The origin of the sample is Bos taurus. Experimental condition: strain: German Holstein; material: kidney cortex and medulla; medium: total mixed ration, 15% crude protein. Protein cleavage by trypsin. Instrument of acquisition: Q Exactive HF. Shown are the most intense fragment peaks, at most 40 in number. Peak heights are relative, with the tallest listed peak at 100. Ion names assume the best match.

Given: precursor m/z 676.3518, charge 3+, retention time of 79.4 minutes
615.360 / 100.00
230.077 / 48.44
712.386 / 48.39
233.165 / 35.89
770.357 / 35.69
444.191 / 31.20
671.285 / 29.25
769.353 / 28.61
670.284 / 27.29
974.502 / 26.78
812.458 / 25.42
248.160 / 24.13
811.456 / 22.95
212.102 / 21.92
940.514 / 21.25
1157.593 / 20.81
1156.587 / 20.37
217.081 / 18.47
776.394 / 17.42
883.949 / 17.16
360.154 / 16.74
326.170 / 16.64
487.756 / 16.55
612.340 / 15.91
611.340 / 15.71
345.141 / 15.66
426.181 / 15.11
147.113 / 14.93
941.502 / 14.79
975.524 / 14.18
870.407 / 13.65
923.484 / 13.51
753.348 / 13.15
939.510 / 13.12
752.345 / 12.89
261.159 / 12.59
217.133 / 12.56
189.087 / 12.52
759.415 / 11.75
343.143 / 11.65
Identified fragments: y1 at 147.113, y6 at 612.340, y7 at 759.415, y14++ at 776.394, y16++ at 883.949, b2 at 261.159, a2 at 233.165
Ranked matches:
#1 FLSQPFQVAEVFTGHLGK and a sodium ion in place of a proton (+21.982 Da), position not fixed by the fragments [low]